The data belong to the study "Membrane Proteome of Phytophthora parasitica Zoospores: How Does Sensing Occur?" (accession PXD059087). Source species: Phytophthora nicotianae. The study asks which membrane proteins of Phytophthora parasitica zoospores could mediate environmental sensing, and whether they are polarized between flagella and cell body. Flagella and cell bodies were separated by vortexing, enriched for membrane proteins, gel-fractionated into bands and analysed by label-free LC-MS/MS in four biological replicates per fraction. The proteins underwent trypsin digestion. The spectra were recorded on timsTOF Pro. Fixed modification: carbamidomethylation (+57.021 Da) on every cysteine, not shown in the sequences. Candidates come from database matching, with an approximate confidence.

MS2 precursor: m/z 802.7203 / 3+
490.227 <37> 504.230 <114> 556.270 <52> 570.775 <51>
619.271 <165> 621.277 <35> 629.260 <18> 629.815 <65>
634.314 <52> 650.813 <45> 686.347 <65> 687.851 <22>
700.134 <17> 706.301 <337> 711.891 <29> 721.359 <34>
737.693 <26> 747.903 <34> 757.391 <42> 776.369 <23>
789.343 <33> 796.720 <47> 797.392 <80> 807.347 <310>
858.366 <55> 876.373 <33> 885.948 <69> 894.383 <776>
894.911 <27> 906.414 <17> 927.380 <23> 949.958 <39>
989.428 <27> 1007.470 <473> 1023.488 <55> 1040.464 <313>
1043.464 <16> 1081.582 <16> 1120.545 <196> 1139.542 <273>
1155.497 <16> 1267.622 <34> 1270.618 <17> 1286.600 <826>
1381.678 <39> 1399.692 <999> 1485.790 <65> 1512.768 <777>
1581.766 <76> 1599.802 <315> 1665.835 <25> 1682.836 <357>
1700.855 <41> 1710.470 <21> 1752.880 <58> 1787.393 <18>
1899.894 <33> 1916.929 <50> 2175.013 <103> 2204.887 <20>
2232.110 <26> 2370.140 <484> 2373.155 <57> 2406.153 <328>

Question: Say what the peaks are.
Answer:
ion	m/z
y4	490.227
y5 +E	619.271
y6 +S	706.301
y7 +T	807.347
y8 +S	894.383
y9 +L	1007.470
y9²⁺	504.230
y10 +I	1120.545
y11 +F	1267.622
y11²⁺	634.314
b10	1040.464
b11 +V	1139.542
b12 +F	1286.600
b13 +I	1399.692
b14 +L	1512.768
b15 +S	1599.802
b16 +T	1700.855
b18 +SE	1916.929
b19²⁺ +E	1023.488
b20 +E	2175.013
y7-H2O	789.343
y8-H2O	876.373
b13-H2O	1381.678
b16-H2O	1682.836
b18-NH3	1899.894
b18-H2O²⁺	949.958
prec-H2O³⁺	796.720
prec	2406.153

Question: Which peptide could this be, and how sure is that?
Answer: LGDRDEAPADVFILSTSEEEGR [almost certain]

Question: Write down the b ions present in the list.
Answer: b10, b11, b12, b13, b14, b15, b16, b18, b19 and b20.

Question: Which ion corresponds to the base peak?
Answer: m/z 1399.692 is labelled b13, which refers to the first 13 residues (LGDRDEAPADVFI), charge 1+.

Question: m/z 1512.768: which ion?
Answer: m/z 1512.768 = b14; the first 14 residues (LGDRDEAPADVFIL), charge 1+.